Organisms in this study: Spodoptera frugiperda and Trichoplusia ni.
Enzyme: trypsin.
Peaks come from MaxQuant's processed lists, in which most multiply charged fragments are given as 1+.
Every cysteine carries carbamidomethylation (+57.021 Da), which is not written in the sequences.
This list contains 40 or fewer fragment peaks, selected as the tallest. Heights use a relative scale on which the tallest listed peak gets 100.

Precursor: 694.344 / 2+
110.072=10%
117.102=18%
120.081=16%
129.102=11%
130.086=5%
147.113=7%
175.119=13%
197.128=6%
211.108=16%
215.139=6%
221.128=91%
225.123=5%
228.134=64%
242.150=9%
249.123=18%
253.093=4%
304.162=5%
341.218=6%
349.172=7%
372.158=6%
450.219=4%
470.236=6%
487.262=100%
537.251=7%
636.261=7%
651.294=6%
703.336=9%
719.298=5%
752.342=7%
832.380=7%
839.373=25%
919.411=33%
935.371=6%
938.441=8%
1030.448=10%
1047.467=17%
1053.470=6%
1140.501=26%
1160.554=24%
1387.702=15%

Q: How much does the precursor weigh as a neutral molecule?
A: That works out to 1386.673 Da: (m/z − 1.00728) × 2.

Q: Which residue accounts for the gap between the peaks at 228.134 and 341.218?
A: The distance between the peaks is 113.084, which fits the residue mass of leucine or isoleucine (L/I), 113.084.

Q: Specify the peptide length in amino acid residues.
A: A total of 12 residues.

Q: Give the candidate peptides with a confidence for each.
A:
1. VQIQSETDPNTR (firm, 99%)

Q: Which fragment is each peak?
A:
175.119 y1+
211.108 b2-NH3+
228.134 b2+
242.150 int QI
341.218 b3+
470.236 y4-NH3+
487.262 y4+
703.336 y6+
832.380 y7+
919.411 y8+
1030.448 y9-NH3+
1047.467 y9+
1160.554 y10+

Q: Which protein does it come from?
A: Uncharacterized protein LOC118264509 (LOC118264509, A0A9R0EGY7, Spodoptera frugiperda), residues 485 to 496; number of other genes with the same peptide: 2.

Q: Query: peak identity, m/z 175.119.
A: m/z 175.119 is assigned as y1+, that is, the last residue (R), charge 1+.